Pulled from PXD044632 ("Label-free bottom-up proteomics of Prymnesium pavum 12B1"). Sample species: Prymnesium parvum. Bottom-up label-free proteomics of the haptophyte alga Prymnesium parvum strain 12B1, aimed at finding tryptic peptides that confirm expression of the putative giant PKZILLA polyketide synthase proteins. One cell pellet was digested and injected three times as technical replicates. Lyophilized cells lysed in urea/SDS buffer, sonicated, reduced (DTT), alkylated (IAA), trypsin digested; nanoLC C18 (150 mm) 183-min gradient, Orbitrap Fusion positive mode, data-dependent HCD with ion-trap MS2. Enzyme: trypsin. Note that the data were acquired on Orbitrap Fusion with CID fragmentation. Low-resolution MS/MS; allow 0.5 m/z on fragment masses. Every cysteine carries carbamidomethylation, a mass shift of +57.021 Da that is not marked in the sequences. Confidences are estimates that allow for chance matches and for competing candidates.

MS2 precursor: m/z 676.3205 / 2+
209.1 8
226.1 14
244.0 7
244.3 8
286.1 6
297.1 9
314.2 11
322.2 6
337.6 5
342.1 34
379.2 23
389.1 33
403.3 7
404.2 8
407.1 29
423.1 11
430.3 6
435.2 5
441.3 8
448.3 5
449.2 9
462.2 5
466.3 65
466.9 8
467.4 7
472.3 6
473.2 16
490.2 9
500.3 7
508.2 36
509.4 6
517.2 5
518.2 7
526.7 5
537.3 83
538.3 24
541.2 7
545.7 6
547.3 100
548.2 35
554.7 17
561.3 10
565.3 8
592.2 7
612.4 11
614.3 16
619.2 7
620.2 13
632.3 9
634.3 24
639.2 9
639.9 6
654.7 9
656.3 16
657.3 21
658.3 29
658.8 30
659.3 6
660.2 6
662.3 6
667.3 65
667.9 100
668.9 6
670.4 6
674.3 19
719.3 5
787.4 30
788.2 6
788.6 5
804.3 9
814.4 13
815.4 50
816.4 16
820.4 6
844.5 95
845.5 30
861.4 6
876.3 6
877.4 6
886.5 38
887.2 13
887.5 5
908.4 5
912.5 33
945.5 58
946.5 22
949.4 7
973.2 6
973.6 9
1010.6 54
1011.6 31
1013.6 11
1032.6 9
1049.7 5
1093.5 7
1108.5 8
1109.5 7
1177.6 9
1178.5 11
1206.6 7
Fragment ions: [(322.2, "y2 +FR"), (379.2, "y3 +G"), (466.3, "y4 +S"), (537.3, "y5 +A"), (674.3, "y6 +H"), (787.4, "y7 +I"), (844.5, "y8 +G"), (945.5, "y9 +T"), (473.2, "y9^2+"), (1108.5, "y10 +Y"), (554.7, "y10^2+"), (244.3, "b3 +(+27.99)-GGT"), (407.1, "b4 +Y"), (508.2, "b5 +T"), (565.3, "b6 +G"), (815.4, "b8 +IH"), (886.5, "b9 +A"), (973.6, "b10 +S"), (1177.6, "b12 +GF"), (448.3, "y4-H2O"), (449.2, "y4-NH3"), (656.3, "y6-H2O"), (657.3, "y6-NH3"), (226.1, "b3-H2O"), (389.1, "b4-H2O"), (490.2, "b5-H2O"), (547.3, "b6-H2O"), (660.2, "b7-H2O"), (667.3, "p-H2O^2+"), (509.4, "b5 isotope"), (538.3, "y5 isotope"), (548.2, "b6-H2O isotope"), (788.2, "y7 isotope"), (816.4, "b8 isotope"), (845.5, "y8 isotope"), (946.5, "y9 isotope"), (1109.5, "y10 isotope")]
What it could be:
#1 (+27.99)-GGTYTGIHASGFR | fairly confident, 85%
#2 anything else | doubtful, 15%
Modified residues: formylation on the N-terminus
Elemental formula: C59H86N18O19
Monoisotopic mass: 1350.6317 Da
Explained intensity: 58%
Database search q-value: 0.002
Protein match: RNA helicase (AB1Y20_005435, A0AB34J456)
Position in protein: 31-43
Precursor neutral mass: 1350.626 Da
Stretches of unproven order: G1-T3